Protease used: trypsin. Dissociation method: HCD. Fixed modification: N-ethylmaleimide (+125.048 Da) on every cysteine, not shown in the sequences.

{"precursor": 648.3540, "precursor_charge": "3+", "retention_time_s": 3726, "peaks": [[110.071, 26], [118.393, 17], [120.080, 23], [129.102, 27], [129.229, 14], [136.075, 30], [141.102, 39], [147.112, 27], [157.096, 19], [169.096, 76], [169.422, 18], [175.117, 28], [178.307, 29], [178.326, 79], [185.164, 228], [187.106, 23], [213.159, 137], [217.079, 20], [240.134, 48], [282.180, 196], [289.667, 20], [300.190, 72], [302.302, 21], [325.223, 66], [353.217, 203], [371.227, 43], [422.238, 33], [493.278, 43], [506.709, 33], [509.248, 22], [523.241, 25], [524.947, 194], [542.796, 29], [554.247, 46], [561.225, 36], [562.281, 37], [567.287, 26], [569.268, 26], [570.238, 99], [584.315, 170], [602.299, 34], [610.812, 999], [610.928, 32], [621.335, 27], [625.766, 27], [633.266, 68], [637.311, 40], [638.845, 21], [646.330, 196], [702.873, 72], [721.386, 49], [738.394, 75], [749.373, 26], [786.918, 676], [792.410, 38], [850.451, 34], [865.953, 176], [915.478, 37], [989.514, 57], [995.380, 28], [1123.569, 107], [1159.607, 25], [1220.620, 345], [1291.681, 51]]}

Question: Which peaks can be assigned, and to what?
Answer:
H immonium	110.071
F immonium	120.080
internal AP-CO	141.102
internal AP	169.096
y1	175.117
a2	185.164
internal VS	187.106
b2	213.159
internal APA	240.134
b3-H2O	282.180
b3	300.190
b4-H2O	353.217
b4	371.227
y11++	562.281
y6-NH3	567.287
y6	584.315
y12-NH3++	602.299
y12++	610.812
internal PPSFAH	637.311
y13++	646.330
y14++	702.873
y7	721.386
y15++	738.394
y16++	786.918
y8	792.410
y18++	865.953
y19++	915.478
y11	1123.569
y12	1220.620

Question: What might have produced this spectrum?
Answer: IVSAPALAPPSFAHPPGSAR 99%